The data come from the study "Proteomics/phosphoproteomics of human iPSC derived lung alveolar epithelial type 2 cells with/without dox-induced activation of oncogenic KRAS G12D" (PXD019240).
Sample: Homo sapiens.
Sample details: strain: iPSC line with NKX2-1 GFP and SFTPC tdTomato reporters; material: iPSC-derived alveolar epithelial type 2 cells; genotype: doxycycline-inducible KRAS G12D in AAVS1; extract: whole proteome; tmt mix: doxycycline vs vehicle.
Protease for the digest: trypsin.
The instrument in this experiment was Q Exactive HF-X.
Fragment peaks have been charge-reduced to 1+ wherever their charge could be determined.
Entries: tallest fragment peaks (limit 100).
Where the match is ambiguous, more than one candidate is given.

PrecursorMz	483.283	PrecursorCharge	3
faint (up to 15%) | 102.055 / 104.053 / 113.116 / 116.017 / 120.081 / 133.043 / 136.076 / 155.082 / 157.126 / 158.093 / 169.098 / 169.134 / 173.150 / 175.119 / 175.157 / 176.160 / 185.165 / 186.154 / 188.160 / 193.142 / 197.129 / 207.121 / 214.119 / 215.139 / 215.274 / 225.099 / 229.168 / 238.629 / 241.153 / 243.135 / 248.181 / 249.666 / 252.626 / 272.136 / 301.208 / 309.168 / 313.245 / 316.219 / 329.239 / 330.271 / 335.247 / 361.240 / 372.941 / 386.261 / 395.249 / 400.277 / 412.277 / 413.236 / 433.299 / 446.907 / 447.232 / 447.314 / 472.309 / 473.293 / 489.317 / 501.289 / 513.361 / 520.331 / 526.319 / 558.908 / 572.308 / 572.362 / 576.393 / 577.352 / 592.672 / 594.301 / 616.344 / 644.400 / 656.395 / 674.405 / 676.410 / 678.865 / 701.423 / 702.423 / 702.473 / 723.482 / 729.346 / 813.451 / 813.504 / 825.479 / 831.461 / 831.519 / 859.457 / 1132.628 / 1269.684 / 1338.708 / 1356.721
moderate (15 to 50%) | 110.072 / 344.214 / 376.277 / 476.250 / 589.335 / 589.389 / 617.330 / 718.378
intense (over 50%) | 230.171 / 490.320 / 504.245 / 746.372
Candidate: [+229.1629]-NC[+57.0215]IEIVNK[+229.1629]
Confidence: 0.99
PTMs: a TMT 6/10/11-plex tag on the N-terminus, carbamidomethylation on C2 and a TMT 6/10/11-plex tag on K8
Elemental formula: C57[13C]8H112N14[15N]2O18S
Monoisotopic mass: 1446.8270 Da
Bonds covered: 7 of 7
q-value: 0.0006
Protein: E3 UFM1-protein ligase 1 (UFL1, O94874)
Residues: 31-38
Protein's organism: Homo sapiens
Precursor neutral mass: 1446.827 Da
Order not fixed by the main ion series: none
Peak assignments:
490.320 → y2
746.372 → b4
504.245 → b2
230.171 → intact tag
376.277 → y1
589.389 → y3
617.330 → b3
589.335 → a3
476.250 → a2
344.214 → b1
718.378 → a4
473.293 → y2-17
102.055 → imm. E
859.457 → b5
702.473 → y4
133.043 → imm. C(cam)
215.139 → internal-IE-28
831.461 → a5
831.519 → y5
572.362 → y3-17
316.219 → a1
729.346 → b4-17
214.119 → internal-VN
472.309 → y2-18
813.504 → y5-18
243.135 → internal-IE